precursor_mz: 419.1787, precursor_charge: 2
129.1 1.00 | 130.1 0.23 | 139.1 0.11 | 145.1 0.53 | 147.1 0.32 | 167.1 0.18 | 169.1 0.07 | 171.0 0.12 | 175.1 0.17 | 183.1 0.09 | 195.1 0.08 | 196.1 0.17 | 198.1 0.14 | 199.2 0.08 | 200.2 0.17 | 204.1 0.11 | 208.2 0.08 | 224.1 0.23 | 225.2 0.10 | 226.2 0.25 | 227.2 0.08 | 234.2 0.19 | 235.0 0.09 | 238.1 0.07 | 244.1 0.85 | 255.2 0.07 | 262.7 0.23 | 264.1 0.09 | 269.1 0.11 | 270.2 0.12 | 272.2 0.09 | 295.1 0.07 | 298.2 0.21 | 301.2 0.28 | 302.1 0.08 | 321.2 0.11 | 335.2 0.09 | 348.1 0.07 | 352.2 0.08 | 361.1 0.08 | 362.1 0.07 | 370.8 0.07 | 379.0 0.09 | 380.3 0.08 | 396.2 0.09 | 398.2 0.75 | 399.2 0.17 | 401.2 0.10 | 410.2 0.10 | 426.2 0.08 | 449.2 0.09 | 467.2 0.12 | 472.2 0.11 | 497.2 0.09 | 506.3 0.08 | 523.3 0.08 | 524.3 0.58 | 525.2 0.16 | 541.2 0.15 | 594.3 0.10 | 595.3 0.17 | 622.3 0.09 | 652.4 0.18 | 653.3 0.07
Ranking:
  SGAGS[+79.9663]PPGK, firm, 99%
Molecular formula: C31H53N10O15P
Monoisotopic mass: 836.3429 Da
Share of listed intensity explained: 45%
Protein: Serine/arginine repetitive matrix protein 2 (Srrm2, Q8BTI8)
Protein's organism: Mus musculus
Stretches of unproven order: S1-G2, G4-S5
Matched peaks: 129.1 is y1-H2O, 398.2 is y4, 524.3 is y6-H3PO4, 145.1 is b2, 147.1 is y1, 301.2 is y3, 652.4 is y8-H3PO4, 595.3 is y7-H3PO4, 399.2 is y4 isotope, 525.2 is y6-H3PO4 isotope, 198.1 is b3-H2O, 467.2 is y5-H3PO4, 204.1 is y2, 410.2 is parent-H2O++, 622.3 is y6, 380.3 is y4-H2O, 653.3 is y8-H3PO4 isotope, 255.2 is b4-H2O

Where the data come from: Sample: Mus musculus. Data acquired on Orbitrap Fusion Lumos. Expect fragment mass errors of up to 0.5 m/z.